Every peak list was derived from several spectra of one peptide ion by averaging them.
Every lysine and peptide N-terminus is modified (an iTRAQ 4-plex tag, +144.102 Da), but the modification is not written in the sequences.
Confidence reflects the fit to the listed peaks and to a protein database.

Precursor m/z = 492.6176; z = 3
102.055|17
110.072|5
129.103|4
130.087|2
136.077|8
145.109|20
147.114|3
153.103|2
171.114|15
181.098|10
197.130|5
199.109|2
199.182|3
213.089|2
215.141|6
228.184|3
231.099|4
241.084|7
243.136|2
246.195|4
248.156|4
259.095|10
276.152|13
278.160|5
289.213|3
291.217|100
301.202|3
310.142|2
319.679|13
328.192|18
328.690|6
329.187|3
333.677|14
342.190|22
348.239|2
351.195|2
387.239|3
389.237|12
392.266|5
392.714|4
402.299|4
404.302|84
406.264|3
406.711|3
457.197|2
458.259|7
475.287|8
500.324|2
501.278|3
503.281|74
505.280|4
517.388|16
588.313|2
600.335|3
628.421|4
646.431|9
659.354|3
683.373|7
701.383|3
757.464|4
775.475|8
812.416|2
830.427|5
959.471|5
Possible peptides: {"MLNPTEEILK": "99%"}
Modified residues: only the fixed ones
Calculated mass: 1474.8309 Da
Explained intensity: 72%
Stretches of unproven order: none
Interpreted peaks: 102.055 -> Imm-E | 145.109 -> tag ion | 171.114 -> int(PT-CO) | 181.098 -> int(PT-H2O) | 199.109 -> int(PT) | 213.089 -> int(TE-H2O) | 215.141 -> int(EI-CO) | 231.099 -> int(TE) | 241.084 -> int(EE-H2O) | 243.136 -> int(EI) | 248.156 -> a1 | 259.095 -> int(EE) | 276.152 -> b1 | 291.217 -> y1 | 389.237 -> b2 | 404.302 -> y2 | 457.197 -> int(PTEE) | 475.287 -> a3 | 503.281 -> b3 | 517.388 -> y3 | 600.335 -> b4 | 628.421 -> y4-H2O | 646.431 -> y4 | 683.373 -> b5-H2O | 701.383 -> b5 | 757.464 -> y5-H2O | 775.475 -> y5 | 812.416 -> b6-H2O | 830.427 -> b6 | 959.471 -> b7

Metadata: Sample from Plasmodium falciparum. Dissociation method: HCD.